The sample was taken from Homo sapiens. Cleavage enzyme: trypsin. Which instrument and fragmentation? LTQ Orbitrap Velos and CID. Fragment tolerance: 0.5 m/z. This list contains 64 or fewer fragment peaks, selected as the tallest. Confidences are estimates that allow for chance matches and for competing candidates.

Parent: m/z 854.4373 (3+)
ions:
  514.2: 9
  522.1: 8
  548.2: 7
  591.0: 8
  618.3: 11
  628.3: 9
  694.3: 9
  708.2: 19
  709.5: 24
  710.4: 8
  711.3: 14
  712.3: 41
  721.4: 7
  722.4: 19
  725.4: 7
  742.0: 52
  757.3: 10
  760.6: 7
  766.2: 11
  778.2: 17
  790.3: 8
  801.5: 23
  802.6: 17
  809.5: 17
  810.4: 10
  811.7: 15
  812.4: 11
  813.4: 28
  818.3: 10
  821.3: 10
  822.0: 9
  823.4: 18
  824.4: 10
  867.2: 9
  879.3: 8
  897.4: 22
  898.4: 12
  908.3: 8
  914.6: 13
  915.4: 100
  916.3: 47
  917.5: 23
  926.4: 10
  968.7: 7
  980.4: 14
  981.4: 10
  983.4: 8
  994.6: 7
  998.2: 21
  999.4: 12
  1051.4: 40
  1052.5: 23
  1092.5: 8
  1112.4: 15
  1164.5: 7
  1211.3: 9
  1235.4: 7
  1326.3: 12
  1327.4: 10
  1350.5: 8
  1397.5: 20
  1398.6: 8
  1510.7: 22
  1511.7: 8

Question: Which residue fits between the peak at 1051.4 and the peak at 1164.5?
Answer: The residue mass of leucine or isoleucine (L/I) is 113.1, which matches the gap of 113.1.

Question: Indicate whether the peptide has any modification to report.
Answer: Yes (a heavy SILAC label on R1, carbamidomethylation on C8, a heavy SILAC label on K14 and a heavy SILAC label on R22).

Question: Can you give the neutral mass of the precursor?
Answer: 2560.290 Da [(m/z − 1.00728) × 3].

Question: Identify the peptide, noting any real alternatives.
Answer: R(+10.01)QVQSLTC(+57.02)EVDALK(+8.01)GTNESLER(+10.01) (99%)

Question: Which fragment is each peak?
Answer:
m/z 514.2: y4
m/z 522.1: b4
m/z 618.3: y11++
m/z 694.3: a6
m/z 712.3: b19+++
m/z 722.4: b6
m/z 725.4: y13++
m/z 757.3: y6
m/z 790.3: y14++
m/z 823.4: b7
m/z 824.4: b7 isotope
m/z 915.4: y8
m/z 916.3: y8 isotope
m/z 983.4: b8
m/z 1051.4: y9
m/z 1052.5: y9 isotope
m/z 1112.4: b9
m/z 1164.5: y10
m/z 1350.5: y12
m/z 1397.5: b12
m/z 1398.6: b12 isotope
m/z 1510.7: b13
m/z 1511.7: b13 isotope

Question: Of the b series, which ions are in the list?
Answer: b4, b6, b7, b8, b9, b12, b13 and b19.

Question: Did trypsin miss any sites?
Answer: No missed sites.